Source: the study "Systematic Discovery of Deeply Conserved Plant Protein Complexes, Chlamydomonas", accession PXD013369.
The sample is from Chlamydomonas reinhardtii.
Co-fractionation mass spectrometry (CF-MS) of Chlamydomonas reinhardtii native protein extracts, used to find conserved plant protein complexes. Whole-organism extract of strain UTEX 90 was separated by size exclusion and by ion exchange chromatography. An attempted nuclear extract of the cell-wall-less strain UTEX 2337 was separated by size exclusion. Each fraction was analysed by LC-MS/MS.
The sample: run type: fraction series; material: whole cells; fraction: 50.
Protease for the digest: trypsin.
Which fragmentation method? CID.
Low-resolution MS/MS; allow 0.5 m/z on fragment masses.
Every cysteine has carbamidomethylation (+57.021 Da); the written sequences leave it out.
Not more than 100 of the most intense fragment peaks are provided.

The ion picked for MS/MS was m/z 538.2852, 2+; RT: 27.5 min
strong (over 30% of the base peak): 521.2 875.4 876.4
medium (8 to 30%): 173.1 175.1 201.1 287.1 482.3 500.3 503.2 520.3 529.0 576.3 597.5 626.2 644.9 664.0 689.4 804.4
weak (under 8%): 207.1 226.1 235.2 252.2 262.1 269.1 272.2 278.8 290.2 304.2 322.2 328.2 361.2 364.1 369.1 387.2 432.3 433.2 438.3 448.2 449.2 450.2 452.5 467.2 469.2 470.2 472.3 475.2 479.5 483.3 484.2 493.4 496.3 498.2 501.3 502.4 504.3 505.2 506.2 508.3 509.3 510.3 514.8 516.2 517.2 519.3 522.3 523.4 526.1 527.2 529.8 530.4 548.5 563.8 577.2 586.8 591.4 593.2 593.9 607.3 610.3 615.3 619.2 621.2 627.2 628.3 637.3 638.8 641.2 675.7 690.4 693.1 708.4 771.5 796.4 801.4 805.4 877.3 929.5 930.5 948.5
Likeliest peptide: TVADLGASVDK (99%)
Modified residues: none
Bonds covered: 9 of 10
Taxon: Chlamydomonas reinhardtii
Measured neutral mass: 1074.556 Da
Assignments: 173.1 (a2), 201.1 (b2), 262.1 (y2), 272.2 (b3), 361.2 (y3), 369.1 (b4-H2O), 387.2 (b4), 448.2 (y4), 482.3 (b5-H2O), 483.3 (b5-H2O isotope), 500.3 (b5), 519.3 (y5), 576.3 (y6), 577.2 (y6 isotope), 610.3 (b7-H2O), 628.3 (b7), 689.4 (y7), 690.4 (y7 isotope), 804.4 (y8), 805.4 (y8 isotope), 875.4 (y9), 876.4 (y9 isotope), 929.5 (b10)